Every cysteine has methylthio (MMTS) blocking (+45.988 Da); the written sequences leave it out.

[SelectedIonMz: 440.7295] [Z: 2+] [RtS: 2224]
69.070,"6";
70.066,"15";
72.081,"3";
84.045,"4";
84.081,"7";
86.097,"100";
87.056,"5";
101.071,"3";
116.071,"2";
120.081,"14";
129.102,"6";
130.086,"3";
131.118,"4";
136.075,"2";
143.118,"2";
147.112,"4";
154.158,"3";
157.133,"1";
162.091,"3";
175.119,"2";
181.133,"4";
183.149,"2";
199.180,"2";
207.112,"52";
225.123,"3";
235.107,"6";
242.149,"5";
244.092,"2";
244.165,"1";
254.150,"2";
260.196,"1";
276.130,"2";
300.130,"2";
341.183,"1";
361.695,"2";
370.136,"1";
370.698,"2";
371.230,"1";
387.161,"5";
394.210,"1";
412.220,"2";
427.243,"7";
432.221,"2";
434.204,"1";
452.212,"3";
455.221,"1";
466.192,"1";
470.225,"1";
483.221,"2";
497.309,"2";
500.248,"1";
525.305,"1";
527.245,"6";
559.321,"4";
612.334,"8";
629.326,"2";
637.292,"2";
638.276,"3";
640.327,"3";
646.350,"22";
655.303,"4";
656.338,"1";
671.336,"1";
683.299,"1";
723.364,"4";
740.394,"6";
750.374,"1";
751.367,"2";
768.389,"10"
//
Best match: SFSGNQIK
Match confidence: 95%
Calculated monoisotopic mass: 879.4450 Da
Intensity explained: 62%
Bonds covered: 4 of 7
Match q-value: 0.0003
Species: Saccharomyces cerevisiae
Precursor neutral mass: 879.444 Da
Stretches of unproven order: S1-F2, G4-Q6
Annotation:
- 84.05: imm Q-NH3
- 84.08: imm K-NH3
- 86.10: imm L/I
- 87.06: imm N
- 101.07: imm Q
- 120.08: imm F
- 129.10: y1-H2O+
- 130.09: y1-NH3+
- 147.11: y1+
- 207.11: a2+
- 235.11: b2+
- 242.15: internal-QI
- 260.20: y2+
- 300.13: internal-GNQ
- 371.23: y3-NH3+
- 387.16: internal-SGNQ
- 559.32: y5+
- 629.33: y6-NH3+
- 646.35: y6+

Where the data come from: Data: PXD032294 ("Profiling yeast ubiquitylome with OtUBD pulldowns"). organism=Saccharomyces cerevisiae. Recorded for this sample: material: whole cell lysate, affinity pulldown eluate; medium: YPD; time: mid-exponential phase. Proteins were proteolysed with trypsin. These spectra were measured on Q Exactive.